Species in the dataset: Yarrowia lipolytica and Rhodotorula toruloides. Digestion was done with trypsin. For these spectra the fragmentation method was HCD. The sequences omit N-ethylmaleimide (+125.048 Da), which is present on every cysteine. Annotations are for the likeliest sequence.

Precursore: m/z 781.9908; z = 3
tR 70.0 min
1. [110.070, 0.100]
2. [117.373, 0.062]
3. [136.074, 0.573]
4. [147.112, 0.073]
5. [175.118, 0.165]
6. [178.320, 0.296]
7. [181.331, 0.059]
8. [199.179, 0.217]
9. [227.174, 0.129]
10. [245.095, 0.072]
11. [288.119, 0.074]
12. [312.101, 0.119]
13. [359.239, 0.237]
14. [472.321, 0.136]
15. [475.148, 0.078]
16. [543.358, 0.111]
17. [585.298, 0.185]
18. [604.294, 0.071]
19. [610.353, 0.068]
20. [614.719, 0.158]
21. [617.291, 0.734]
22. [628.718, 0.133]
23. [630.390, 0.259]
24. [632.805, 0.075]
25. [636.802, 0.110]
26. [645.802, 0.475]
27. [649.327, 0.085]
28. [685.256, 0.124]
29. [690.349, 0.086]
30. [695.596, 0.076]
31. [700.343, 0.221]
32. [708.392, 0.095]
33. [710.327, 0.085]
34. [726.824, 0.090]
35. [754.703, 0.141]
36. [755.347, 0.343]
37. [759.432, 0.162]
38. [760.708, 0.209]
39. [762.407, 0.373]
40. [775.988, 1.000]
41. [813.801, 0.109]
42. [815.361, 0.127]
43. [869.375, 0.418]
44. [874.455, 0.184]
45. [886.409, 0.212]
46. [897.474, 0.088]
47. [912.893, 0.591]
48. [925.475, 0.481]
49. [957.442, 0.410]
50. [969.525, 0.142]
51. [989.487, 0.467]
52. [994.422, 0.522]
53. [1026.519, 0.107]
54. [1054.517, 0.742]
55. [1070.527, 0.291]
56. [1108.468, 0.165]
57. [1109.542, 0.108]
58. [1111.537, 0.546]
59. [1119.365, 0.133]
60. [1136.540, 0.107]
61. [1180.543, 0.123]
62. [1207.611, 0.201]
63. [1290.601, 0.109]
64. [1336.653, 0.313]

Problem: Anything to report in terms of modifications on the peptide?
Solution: No reportable modification.

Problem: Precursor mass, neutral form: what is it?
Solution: 2342.951 Da, found by subtracting 1.00728 from the m/z and multiplying the difference by 3.

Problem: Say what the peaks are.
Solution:
mz,ion
175.118,y1 +R
700.343,y5
815.361,y6 +D
886.409,y7 +A
957.442,y8 +A
1070.527,y9 +L
604.294,y10(2+) +H
632.805,y11(2+) +G
755.347,y14(2+) +GGM
869.375,y15(2+) +C
912.893,y16(2+) +S
994.422,y17(2+) +Y
1119.365,b9-18
628.718,b10-18(2+)
685.256,b11-18(2+)
813.801,b14-18(2+)
775.988,prec-18(3+)
110.070,Imm-H
136.074,Imm-Y

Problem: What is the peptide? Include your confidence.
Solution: QCYSCGGMGHLAADCPSIR - 99%
Looks chimeric with: YRVETLYEGPM[+15.9949]DDESAIAIR (3+), giving y3 359.239, y4 472.321, y5 543.358, y6 630.390, b5 649.327, y7 759.432, b6 762.407, y8 874.455, b7 925.475, y9 989.487, b8 1054.517, b9 1111.537, y12 1290.601